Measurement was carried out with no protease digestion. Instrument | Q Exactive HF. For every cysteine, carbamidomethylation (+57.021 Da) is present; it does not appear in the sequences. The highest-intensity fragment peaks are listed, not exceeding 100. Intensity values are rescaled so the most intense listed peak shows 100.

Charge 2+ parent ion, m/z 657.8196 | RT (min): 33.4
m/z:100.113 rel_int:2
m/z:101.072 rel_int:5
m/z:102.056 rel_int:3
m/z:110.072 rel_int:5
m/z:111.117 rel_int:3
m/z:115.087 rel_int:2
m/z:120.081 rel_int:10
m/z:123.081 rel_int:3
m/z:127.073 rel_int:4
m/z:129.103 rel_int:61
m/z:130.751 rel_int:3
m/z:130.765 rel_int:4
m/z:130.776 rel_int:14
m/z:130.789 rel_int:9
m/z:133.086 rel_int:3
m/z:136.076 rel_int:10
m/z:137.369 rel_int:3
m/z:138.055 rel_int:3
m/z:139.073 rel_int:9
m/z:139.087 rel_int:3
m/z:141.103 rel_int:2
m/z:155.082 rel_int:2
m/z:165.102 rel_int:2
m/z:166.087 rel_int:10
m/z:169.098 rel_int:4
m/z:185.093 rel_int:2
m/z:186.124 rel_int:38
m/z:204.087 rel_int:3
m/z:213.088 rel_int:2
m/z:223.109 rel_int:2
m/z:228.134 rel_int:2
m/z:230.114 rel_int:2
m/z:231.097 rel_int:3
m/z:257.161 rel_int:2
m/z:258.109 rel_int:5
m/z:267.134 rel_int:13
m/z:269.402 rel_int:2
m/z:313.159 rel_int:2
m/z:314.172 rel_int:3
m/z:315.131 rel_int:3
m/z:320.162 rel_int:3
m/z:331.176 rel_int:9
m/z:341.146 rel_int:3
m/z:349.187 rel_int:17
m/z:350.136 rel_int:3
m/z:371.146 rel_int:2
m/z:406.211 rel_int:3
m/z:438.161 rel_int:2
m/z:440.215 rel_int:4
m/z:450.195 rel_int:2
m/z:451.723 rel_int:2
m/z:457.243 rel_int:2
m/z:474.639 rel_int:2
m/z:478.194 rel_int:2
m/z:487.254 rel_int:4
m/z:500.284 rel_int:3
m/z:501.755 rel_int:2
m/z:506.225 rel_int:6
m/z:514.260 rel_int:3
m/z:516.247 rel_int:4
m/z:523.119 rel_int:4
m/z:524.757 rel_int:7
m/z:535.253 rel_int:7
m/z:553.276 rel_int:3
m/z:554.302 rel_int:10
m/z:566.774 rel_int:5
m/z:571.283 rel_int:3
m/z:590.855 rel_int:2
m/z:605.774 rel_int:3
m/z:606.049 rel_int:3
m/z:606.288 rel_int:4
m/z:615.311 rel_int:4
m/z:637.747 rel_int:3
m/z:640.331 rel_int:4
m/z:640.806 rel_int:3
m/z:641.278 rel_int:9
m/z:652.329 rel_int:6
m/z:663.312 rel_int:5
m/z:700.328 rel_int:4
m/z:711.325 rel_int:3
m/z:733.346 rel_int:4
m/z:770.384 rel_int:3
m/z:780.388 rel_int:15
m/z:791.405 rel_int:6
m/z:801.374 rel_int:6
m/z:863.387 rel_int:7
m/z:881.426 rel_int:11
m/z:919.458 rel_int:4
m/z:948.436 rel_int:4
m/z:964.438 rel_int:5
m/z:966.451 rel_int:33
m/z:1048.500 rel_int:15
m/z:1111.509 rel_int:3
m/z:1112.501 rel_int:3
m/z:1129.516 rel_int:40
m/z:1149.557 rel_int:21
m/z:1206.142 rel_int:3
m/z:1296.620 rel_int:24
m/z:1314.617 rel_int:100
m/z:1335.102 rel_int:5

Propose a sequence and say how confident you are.
GKYGEGAKQETF
Est. probability: 99%

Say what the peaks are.
immonium Q	101.07
immonium E	102.06
immonium F	120.08
immonium Y	136.08
y1	166.09
b2-NH3	169.10
b2	186.12
ET-H2O internal	213.09
QE-CO internal	230.11
ET internal	231.10
KQ internal	257.16
QE internal	258.11
y2	267.13
GEGA internal	315.13
b3-H2O	331.18
b3	349.19
YGE internal	350.14
b4	406.21
b9-NH3 2+	451.72
AKQE internal	457.24
KQET internal	487.25
y4-H2O	506.23
b10-NH3 2+	516.25
b10 2+	524.76
b5	535.25
y5	652.33
b7	663.31
y7	780.39
b8	791.41
b9	919.46
y9-H2O	948.44
y9	966.45
b10	1048.50
y10-H2O	1111.51
y10-NH3	1112.50
y10	1129.52
b11	1149.56